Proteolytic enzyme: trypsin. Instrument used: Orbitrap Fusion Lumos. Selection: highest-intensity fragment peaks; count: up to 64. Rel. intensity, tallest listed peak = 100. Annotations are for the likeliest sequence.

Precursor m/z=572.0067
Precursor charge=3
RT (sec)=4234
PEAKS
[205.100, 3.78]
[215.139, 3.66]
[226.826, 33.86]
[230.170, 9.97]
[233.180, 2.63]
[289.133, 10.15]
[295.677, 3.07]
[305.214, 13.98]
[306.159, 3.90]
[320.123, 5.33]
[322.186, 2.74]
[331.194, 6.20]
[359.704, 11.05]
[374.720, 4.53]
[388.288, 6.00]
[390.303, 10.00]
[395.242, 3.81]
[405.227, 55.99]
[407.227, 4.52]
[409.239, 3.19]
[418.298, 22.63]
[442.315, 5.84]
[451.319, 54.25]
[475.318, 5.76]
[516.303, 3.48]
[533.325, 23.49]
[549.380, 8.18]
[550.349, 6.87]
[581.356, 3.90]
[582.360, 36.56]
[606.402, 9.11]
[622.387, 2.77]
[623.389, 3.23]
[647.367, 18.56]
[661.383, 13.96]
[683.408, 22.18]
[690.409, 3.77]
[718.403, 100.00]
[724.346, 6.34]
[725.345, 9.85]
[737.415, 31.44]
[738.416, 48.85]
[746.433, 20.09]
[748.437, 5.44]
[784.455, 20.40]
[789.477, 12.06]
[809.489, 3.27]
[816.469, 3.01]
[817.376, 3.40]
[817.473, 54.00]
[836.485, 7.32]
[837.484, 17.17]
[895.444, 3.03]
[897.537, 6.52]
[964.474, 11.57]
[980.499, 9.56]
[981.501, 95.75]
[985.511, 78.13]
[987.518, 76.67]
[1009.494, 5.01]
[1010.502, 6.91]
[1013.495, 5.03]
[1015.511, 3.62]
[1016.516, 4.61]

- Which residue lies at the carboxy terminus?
  K (lysine).

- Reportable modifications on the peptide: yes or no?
  Yes, report a TMTpro tag on the N-terminus and a TMTpro tag on K10.

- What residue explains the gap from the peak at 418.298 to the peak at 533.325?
  Spacing 115.027 -> aspartate (D), residue mass 115.027.

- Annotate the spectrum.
  451.32 y(1) +K(tmtpro); 582.36 y(2) +M; 683.41 y(3) +T; 784.46 y(4) +T; 897.54 y(5) +L; 418.30 b(1) +(tmtpro)-I; 533.33 b(2) +D; 661.38 b(3) +Q; 718.40 b(4) +G; 817.47 b(5) +V; 390.30 a(1); 690.41 a(4); 789.48 a(5); 305.21 whole tag

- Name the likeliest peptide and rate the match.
  (tmtpro)-IDQGVLTTMK(tmtpro)
Match confidence: 99%
Probably co-isolated: (tmtpro)-IGFDVMR [z=2] - 306.16 y(2); 405.23 y(3); 475.32 b(2); 622.39 b(3); 724.35 y(6); 737.42 b(4); 836.49 b(5)